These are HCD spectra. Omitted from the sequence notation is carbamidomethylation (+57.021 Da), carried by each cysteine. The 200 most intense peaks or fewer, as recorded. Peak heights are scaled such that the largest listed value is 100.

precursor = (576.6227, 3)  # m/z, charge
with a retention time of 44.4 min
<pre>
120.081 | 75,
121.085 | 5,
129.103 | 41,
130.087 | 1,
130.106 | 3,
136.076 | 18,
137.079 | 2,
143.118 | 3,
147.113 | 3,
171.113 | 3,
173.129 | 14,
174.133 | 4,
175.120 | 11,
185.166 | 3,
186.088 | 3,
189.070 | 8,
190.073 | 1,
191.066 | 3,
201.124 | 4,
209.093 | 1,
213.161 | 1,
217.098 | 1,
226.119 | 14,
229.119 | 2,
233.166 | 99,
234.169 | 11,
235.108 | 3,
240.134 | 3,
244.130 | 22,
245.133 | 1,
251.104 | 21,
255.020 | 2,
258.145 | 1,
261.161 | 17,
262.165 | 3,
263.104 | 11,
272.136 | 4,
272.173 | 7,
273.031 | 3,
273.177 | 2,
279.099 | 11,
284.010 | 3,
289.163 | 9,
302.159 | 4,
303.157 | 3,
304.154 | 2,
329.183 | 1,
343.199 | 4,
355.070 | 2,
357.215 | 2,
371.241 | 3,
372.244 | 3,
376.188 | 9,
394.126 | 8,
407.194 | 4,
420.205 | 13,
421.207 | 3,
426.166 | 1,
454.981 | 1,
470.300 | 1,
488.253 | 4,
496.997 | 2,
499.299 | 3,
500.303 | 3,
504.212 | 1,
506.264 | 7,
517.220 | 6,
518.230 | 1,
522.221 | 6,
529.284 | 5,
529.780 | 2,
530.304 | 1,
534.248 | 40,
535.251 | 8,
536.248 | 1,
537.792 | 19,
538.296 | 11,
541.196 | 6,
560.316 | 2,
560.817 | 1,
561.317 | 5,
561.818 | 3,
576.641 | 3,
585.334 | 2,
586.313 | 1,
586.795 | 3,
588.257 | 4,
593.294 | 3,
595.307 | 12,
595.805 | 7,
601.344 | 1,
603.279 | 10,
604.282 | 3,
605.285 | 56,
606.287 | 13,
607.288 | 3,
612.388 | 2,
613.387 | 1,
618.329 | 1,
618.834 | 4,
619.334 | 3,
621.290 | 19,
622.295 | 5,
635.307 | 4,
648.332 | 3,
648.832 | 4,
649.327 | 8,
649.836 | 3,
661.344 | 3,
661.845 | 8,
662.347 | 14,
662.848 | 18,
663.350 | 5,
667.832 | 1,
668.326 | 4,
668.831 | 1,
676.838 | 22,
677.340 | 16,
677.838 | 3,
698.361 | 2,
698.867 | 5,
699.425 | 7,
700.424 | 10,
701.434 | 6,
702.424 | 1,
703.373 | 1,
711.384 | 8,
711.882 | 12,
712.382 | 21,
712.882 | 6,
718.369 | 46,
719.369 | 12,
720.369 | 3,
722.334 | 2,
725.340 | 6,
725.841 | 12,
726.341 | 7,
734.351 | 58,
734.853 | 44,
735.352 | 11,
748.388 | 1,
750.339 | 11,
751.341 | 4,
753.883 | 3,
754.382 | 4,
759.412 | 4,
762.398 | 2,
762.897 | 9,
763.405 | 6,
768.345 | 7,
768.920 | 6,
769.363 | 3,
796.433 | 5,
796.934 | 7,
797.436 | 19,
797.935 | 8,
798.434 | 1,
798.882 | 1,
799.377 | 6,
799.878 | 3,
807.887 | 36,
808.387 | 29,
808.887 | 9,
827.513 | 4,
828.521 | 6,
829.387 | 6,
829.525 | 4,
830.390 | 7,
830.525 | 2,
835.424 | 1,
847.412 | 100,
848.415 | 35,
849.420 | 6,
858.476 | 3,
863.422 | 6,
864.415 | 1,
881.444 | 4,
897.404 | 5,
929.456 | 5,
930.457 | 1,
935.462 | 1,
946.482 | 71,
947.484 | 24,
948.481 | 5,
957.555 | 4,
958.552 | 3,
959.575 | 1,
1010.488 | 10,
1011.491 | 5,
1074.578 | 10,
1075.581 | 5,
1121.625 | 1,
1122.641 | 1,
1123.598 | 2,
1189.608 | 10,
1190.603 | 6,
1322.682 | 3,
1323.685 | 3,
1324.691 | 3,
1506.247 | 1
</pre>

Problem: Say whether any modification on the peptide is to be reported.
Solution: No, nothing to report.

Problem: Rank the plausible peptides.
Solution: LFDYDKVELANMNR
Certainty: 99%

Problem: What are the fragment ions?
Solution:
120.08	F immonium
121.09	F immonium isotope
136.08	Y immonium
137.08	Y immonium isotope
175.12	y1
186.09	internal AN
201.12	internal VE-CO
229.12	internal VE
233.17	a2
234.17	a2 isotope
235.11	internal FD-CO
244.13	internal DK
245.13	internal DK isotope
251.10	internal DY-CO
261.16	b2
262.17	b2 isotope
263.10	internal FD
272.14	y2-NH3
279.10	internal DY
289.16	y2
343.20	internal DKV
357.22	internal KVE
376.19	b3
394.13	internal DYD
407.19	internal YDK
420.21	y3
421.21	y3 isotope
426.17	internal FDY
470.30	internal KVEL
506.26	internal YDKV
517.22	y4-NH3
522.22	internal DYDK
529.28	y9-NH3²⁺
534.25	y4
535.25	y4 isotope
537.79	y9²⁺
538.30	y9²⁺ isotope
541.20	internal FDYD
586.80	y10-NH3²⁺
588.26	y5-NH3
595.31	y10²⁺
595.81	y10²⁺ isotope
605.29	y5
606.29	y5 isotope
607.29	y5 2nd isotope
667.83	y11-H2O²⁺
668.33	y11-NH3²⁺
668.83	y11-NH3²⁺ isotope
676.84	y11²⁺
677.34	y11²⁺ isotope
677.84	y11²⁺ 2nd isotope
718.37	y6
719.37	y6 isotope
720.37	y6 2nd isotope
725.34	y12-H2O²⁺
725.84	y12-NH3²⁺
726.34	y12-NH3²⁺ isotope
734.35	y12²⁺
734.85	y12²⁺ isotope
735.35	y12²⁺ 2nd isotope
798.88	y13-H2O²⁺
799.38	y13-NH3²⁺
799.88	y13-NH3²⁺ isotope
807.89	y13²⁺
808.39	y13²⁺ isotope
808.89	y13²⁺ 2nd isotope
830.39	y7-NH3
847.41	y7
848.42	y7 isotope
849.42	y7 2nd isotope
864.42	b7-NH3
881.44	b7
929.46	y8-NH3
930.46	y8-NH3 isotope
946.48	y8
947.48	y8 isotope
948.48	y8 2nd isotope
1010.49	b8
1011.49	b8 isotope
1074.58	y9
1075.58	y9 isotope
1189.61	y10
1190.60	y10 isotope

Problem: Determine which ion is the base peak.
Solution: The peak at m/z 847.412 comes from y7, that is, the last 7 residues (ELANMNR), charge 1+.

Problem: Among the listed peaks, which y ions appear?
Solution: y1, y2, y3, y4, y5, y6, y7, y8, y9, y10, y11, y12 and y13.

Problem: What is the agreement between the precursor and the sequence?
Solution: That is an error of +6.6 ppm, since the calculated m/z is 576.6189.